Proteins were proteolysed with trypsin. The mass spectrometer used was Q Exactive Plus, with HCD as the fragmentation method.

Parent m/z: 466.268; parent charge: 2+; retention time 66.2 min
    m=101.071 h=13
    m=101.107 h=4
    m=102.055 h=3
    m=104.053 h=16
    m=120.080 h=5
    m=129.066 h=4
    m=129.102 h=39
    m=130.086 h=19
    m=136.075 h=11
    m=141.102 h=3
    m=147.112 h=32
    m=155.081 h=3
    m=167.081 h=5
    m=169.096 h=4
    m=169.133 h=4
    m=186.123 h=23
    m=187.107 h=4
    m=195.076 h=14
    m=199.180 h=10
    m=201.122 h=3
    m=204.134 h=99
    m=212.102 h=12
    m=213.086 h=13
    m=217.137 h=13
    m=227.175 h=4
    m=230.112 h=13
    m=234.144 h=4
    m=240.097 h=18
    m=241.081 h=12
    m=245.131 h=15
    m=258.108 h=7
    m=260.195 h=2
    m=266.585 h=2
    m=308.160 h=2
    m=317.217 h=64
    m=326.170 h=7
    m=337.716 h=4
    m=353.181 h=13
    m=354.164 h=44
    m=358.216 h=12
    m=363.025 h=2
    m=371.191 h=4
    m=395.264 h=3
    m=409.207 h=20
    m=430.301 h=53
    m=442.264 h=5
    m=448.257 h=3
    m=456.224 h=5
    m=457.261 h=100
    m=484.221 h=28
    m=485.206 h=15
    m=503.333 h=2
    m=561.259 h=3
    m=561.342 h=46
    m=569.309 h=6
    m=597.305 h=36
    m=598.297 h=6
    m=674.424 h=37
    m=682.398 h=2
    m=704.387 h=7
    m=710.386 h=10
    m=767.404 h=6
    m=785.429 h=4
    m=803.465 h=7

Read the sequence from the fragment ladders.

In neutral form, the 2+ precursor at m/z 466.268 has a mass of 930.521 Da.

y fragments, read from the C-terminus, starting with one water and one proton (19.018):
y1 147.112: +128.094 = K
y2 204.134: +57.022 = G
y3 317.217: +113.083 = L/I
y4 430.301: +113.084 = L/I
y5 561.342: +131.041 = M
y6 674.424: +113.082 = L/I
y7 803.465: +129.041 = E
MH+ - last y ion: 128.06 = Q

b series, read from the N-terminus, starting from a proton (1.007):
b2 258.108: +257.101 = tentatively A + W, or C(+57.02) + P, or E + Q, order unknown
b3 371.191: +113.083 = L/I

Calculated mass 930.521 Da; matched peptide QELMLLGK. Note that the steps do not separate L from I.

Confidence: very high, 99%
Marked peaks: 457.26 -> precursor-H2O^2 | 204.13 -> y2 | 317.22 -> y3 | 430.30 -> y4 | 561.34 -> y5 | 354.16 -> b3-NH3 | 129.10 -> y1-H2O | 674.42 -> y6 | 597.31 -> b5-H2O | 147.11 -> y1 | 484.22 -> b4-H2O | 186.12 -> y2-H2O | 130.09 -> y1-NH3 | 240.10 -> b2-H2O | 104.05 -> Imm-M | 245.13 -> int(LM) | 485.21 -> b4-NH3 | 101.07 -> a1 | 353.18 -> b3-H2O | 217.14 -> int(LM-CO) | 230.11 -> a2 | 358.22 -> int(LML) | 241.08 -> b2-NH3 | 199.18 -> int(LL-CO) | 710.39 -> b6-H2O | 803.47 -> y7 | 258.11 -> b2 | 767.40 -> b7-H2O | 187.11 -> y2-NH3 | 337.72 -> y6^2 | 371.19 -> b3 | 227.18 -> int(LL) | 101.11 -> Imm-K | 102.06 -> Imm-E